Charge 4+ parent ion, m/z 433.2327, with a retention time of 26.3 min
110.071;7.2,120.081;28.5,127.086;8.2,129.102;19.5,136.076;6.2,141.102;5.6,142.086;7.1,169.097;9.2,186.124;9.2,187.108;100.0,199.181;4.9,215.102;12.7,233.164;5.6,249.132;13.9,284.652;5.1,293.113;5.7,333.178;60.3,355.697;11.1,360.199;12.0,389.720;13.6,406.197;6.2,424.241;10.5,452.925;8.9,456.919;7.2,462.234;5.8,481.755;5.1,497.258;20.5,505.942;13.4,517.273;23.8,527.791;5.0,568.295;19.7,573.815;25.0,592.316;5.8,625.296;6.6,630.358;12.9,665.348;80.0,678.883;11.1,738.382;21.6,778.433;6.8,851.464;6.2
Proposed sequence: DVFGKEYLLPAHQGR (99%)
Mods: none
Chemical formula: C79H120N22O22
Precursor error: +4.0 ppm
Cleavages seen: 9 of 14
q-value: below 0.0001
From protein: Tryptophanase (Amuc_1995, B2UP35)
Position in protein: 100-114
Taxon: Akkermansia muciniphila
Peak labels:
110.071;7.2 [immonium H],120.081;28.5 [immonium F],127.086;8.2 [unassigned],129.102;19.5 [unassigned],136.076;6.2 [immonium Y],141.102;5.6 [internal-PA-CO],142.086;7.1 [unassigned],169.097;9.2 [internal-PA],186.124;9.2 [internal-GK],187.108;100.0 [a2],199.181;4.9 [unassigned],215.102;12.7 [b2],233.164;5.6 [unassigned],249.132;13.9 [y4++],284.652;5.1 [y5++],293.113;5.7 [internal-EY],333.178;60.3 [y6++],355.697;11.1 [unassigned],360.199;12.0 [y3],389.720;13.6 [y7++],406.197;6.2 [internal-EYL],424.241;10.5 [unassigned],452.925;8.9 [unassigned],456.919;7.2 [y12+++],462.234;5.8 [internal-FGKE],481.755;5.1 [unassigned],497.258;20.5 [y4],505.942;13.4 [y13+++],517.273;23.8 [unassigned],527.791;5.0 [y9++],568.295;19.7 [y5],573.815;25.0 [unassigned],592.316;5.8 [y10++],625.296;6.6 [unassigned],630.358;12.9 [unassigned],665.348;80.0 [y6],678.883;11.1 [unassigned],738.382;21.6 [unassigned],778.433;6.8 [y7],851.464;6.2 [unassigned]

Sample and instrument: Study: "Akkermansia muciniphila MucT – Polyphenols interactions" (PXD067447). The sample material stems from Akkermansia muciniphila ATCC BAA-835. Recorded for this sample: strain: MucT (ATCC BAA-835); material: cells; medium: basal medium; treatment: vehicle control; time: 21 h. The digestion used trypsin. The instrument was Orbitrap Exploris 480, and the fragmentation method was HCD.